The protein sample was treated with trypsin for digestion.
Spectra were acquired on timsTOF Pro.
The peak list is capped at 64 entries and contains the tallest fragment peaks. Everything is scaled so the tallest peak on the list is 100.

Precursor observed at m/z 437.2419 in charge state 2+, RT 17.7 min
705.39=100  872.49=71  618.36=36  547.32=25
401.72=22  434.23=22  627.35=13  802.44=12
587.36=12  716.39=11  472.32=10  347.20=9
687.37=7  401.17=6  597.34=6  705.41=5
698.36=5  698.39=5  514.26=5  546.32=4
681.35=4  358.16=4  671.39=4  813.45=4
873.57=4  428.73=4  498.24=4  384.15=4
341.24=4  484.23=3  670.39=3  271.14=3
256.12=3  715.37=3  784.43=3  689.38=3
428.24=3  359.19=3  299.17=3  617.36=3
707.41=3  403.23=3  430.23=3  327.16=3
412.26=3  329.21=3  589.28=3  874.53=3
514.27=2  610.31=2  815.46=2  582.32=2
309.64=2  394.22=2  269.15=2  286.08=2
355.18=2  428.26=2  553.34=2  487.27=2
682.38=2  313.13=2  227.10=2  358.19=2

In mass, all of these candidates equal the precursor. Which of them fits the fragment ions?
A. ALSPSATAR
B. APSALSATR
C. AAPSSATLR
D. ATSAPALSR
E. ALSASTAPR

B; APSALSATR.

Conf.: 99%
Ion assignments:
347.20,y3
359.19,int. SALS
401.72,y8²⁺
428.24,precursor-H2O²⁺
428.73,precursor-NH3²⁺
434.23,y4
547.32,y5
618.36,y6
681.35,b8-H2O
687.37,y7-H2O
705.39,y7
784.43,y8-H2O
802.44,y8